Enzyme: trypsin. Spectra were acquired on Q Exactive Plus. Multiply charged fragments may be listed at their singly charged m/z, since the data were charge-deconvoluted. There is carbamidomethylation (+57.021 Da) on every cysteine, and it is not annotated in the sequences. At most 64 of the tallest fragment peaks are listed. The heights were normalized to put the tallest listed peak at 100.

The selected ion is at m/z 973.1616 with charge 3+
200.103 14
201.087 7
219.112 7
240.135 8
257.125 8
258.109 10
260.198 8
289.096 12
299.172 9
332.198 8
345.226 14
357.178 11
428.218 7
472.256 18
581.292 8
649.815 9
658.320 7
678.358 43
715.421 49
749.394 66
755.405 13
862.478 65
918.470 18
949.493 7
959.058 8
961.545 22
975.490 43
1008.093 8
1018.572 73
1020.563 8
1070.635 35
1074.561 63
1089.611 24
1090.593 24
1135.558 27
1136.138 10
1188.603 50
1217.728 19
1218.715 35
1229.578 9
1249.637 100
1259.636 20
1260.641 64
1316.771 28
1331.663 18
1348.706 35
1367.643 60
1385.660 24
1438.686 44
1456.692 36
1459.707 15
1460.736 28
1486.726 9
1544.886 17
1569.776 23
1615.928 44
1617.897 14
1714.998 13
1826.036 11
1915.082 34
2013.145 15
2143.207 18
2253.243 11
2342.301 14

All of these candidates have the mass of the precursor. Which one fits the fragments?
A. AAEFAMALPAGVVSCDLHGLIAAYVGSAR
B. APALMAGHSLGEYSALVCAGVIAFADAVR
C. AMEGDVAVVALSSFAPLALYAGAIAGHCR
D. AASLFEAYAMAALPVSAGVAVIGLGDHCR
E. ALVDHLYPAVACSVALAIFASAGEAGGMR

B (APALMAGHSLGEYSALVCAGVIAFADAVR). Matched b and y fragment ions: 0 for A, 16 for B, 3 for C, 0 for D and 1 for E.

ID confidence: very strong, 99%
Fragment ions:
mz,ion
345.226,y3
678.358,y6
749.394,y7
862.478,y8
961.545,y9
1018.572,y10
1089.611,y11
1249.637,y12
1348.706,y13
240.135,b3
949.493,b10
1135.558,b12
649.815,b13²⁺
1385.660,b14
1456.692,b15
1569.776,b16
1367.643,b14-H2O
1438.686,b15-H2O
219.112,internal AF
258.109,internal ADA
289.096,internal CAG
332.198,internal IAF
357.178,internal ADAV